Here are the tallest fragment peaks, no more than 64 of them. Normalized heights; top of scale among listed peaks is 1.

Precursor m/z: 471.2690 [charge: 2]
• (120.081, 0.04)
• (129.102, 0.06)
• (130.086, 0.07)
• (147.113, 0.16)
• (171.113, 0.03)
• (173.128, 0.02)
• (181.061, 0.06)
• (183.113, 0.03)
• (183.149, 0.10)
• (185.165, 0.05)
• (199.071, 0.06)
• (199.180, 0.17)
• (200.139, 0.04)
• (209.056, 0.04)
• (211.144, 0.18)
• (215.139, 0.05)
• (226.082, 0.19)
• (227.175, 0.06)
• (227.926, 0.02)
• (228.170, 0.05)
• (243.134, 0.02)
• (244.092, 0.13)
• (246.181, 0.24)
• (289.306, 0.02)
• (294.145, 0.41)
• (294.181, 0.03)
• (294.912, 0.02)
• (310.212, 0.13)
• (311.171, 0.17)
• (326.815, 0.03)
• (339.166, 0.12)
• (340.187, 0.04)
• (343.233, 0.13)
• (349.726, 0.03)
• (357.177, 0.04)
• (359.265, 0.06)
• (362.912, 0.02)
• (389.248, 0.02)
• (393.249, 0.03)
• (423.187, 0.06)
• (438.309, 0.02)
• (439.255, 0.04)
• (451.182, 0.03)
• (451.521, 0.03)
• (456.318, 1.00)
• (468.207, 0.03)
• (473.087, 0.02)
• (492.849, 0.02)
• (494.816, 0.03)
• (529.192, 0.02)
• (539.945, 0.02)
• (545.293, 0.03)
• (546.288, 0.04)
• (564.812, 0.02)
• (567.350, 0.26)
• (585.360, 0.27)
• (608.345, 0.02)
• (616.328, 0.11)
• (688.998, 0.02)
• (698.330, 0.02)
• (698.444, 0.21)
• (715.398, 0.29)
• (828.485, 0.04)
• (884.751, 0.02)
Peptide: ENIEPLVK
Estimated probability: 99%
Modified residues: none
Calculated monoisotopic mass: 940.5229 Da
Mass error: +0.5 ppm
Share of listed intensity explained: 60%
Source protein: T-complex protein 1 subunit epsilon (CHLRE_03g156750v5, A8J7J2)
Residues: 156-163
Order not shown by the fragments: E1-N2
Ions assigned:
m/z 147.113: y1
m/z 246.181: y2
m/z 359.265: y3
m/z 456.318: y4
m/z 585.360: y5
m/z 698.444: y6
m/z 349.726: y6^2
m/z 244.092: b2
m/z 357.177: b3
m/z 129.102: y1-18
m/z 130.086: y1-17
m/z 228.170: y2-18
m/z 438.309: y4-18
m/z 567.350: y5-18
m/z 226.082: b2-18
m/z 339.166: b3-18
m/z 468.207: b4-18
m/z 183.149: internal-PL-28
m/z 211.144: internal-PL
m/z 215.139: internal-IE-28
m/z 243.134: internal-IE
m/z 310.212: internal-PLV
m/z 340.187: internal-IEP
m/z 439.255: internal-EPLV

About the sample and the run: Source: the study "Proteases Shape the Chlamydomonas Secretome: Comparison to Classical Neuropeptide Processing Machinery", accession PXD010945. Sample from Chlamydomonas reinhardtii. Peptides were generated by digestion with trypsin. Acquisition instrument: Orbitrap Fusion.